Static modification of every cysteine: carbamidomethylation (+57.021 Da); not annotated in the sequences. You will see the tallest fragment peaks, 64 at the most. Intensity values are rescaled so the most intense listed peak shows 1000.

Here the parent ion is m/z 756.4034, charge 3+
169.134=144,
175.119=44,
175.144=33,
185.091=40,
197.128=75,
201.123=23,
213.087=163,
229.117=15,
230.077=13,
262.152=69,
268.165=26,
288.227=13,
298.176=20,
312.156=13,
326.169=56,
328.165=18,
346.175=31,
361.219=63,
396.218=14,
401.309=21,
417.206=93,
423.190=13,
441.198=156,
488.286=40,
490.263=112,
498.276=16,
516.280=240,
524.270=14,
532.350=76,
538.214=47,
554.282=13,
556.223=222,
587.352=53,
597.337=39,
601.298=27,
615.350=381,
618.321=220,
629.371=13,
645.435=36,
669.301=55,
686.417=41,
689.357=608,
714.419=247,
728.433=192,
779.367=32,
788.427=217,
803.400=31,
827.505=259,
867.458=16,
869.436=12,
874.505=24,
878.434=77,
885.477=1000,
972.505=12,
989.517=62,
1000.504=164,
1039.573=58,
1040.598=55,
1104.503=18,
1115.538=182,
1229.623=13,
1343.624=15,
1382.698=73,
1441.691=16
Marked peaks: a2 (169.134), y1 (175.119), int(PD-28) (185.091), b2 (197.128), int(DL-28) (201.123), int(PD) (213.087), int(DL) (229.117), y2 (262.152), int(PVA) (268.165), b3 (298.176), int(DPV) (312.156), int(LPD) (326.169), int(PTF-18) (328.165), int(PTF) (346.175), y3 (361.219), int(PDLD) (441.198), a5 (488.286), y4 (490.263), b5-18 (498.276), b5 (516.280), int(PDLDD) (556.223), a6 (587.352), b6-18 (597.337), y5-17 (601.298), b6 (615.350), y5 (618.321), y6 (689.357), b7 (714.419), y7 (788.427), b8 (827.505), y8-18 (867.458), y8 (885.477), y9 (1000.504), b10 (1039.573), y10 (1115.538)
Best candidate: VPTFAVVLPDLDDPVAQEVSR [99%]
PTMs: none; Precursor error: +1.7 ppm; Intensity explained: 82%; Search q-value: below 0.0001; Protein match: Uncharacterized protein (SMACR_03978, A0A8S9A0S3); Position in protein: 1185-1205; Organism: Sordaria macrospora; Observed mass: 2266.188 Da

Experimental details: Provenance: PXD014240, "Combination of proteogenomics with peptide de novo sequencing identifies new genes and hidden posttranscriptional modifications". Sample organism: Sordaria macrospora. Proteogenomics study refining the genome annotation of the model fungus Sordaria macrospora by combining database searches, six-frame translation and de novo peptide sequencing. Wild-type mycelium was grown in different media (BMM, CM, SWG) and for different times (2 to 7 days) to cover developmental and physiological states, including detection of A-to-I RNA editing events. Conditions of this sample: strain: R19027 (wild type); genotype: wild type; genome: PRJNA391581; material: mycelium; time: 7 days; medium: BMM liquid medium; method: trypsin digestion, pH 8. The proteins were cleaved with trypsin.